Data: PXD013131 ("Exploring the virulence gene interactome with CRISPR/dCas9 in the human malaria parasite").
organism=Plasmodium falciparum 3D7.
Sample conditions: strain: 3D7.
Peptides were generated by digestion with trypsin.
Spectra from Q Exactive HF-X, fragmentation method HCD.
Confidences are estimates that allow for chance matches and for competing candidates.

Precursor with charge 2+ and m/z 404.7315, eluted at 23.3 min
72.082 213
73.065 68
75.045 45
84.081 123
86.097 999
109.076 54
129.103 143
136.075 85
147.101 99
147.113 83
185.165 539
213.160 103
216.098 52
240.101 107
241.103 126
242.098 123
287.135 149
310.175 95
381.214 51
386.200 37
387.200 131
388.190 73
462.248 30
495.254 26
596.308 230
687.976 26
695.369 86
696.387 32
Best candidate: IVTNAYK
Reliability: secure
Mods: none
Formula: C37H61N9O11
Theoretical neutral mass: 807.4491 Da
Intensity explained: 76%
Precursor neutral mass: 807.448 Da
Assignments: 147.113 y1; 310.175 y2; 381.214 y3; 495.254 y4; 596.308 y5; 695.369 y6; 213.160 b2; 129.103 y1-H2O; 185.165 a2; 216.098 internal TN; 287.135 internal TNA; 72.082 imm. V; 84.081 imm. K-NH3; 86.097 imm. L/I; 136.075 imm. Y